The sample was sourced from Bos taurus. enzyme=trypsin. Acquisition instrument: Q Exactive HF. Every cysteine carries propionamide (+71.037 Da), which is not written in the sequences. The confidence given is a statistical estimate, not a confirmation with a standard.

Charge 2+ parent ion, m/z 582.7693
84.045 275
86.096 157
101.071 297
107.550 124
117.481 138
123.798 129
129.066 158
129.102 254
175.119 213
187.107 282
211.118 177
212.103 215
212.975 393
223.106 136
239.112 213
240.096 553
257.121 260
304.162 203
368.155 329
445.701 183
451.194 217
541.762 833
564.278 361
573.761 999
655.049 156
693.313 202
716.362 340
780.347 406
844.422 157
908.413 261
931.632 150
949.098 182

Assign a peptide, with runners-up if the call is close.
* QQQSELM[+15.9949]ER: very high, 99%

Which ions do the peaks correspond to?
175.12 = y1 | 304.16 = y2 | 451.19 = y3 | 564.28 = y4 | 693.31 = y5 | 780.35 = y6 | 908.41 = y7 | 257.12 = b2 | 445.70 = y7-H2O²⁺ | 239.11 = b2-H2O | 240.10 = b2-NH3 | 368.16 = b3-NH3 | 101.07 = a1 | 573.76 = prec-H2O²⁺ | 84.05 = Imm-E-H2O | 86.10 = Imm-L/I

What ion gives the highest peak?
m/z 573.761 is assigned as prec-H2O²⁺, that is, the whole peptide after loss of water.